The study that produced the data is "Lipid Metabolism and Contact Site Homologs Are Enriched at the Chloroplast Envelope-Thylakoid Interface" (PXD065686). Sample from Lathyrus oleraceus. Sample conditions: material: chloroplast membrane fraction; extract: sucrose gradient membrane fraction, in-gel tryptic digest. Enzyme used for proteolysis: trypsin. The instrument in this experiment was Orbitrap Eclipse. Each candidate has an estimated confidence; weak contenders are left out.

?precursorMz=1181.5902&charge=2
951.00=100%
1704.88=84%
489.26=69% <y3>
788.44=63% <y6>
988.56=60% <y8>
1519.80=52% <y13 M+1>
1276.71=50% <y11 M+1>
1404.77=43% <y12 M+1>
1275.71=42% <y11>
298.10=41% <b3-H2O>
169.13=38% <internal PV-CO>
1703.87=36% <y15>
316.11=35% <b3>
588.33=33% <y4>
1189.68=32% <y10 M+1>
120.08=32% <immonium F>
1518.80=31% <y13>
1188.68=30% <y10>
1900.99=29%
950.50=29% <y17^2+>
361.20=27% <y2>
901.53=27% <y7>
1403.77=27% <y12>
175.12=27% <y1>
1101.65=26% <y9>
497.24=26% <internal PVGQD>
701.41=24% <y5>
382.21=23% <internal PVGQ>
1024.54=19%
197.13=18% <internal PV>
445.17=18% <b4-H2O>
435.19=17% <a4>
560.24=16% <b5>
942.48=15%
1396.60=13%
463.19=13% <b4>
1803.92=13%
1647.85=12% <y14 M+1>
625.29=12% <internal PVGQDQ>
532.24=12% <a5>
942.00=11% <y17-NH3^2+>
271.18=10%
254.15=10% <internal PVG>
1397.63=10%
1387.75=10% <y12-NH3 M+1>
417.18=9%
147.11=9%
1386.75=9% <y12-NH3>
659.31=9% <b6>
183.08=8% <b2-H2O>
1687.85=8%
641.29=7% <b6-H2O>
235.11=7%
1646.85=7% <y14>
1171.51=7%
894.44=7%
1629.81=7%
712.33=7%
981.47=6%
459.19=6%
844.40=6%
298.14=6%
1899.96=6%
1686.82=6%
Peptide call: EADFPVGQDQSSLSLSLVQWR
Certainty: very strong
PTMs: none
Elemental formula: C104H160N28O35
Monoisotopic mass: 2361.1601 Da
Intensity explained: 74%
Backbone bonds with an ion: 18 of 20
Neutral mass: 2361.166 Da
Order not shown by the fragments: E1-D3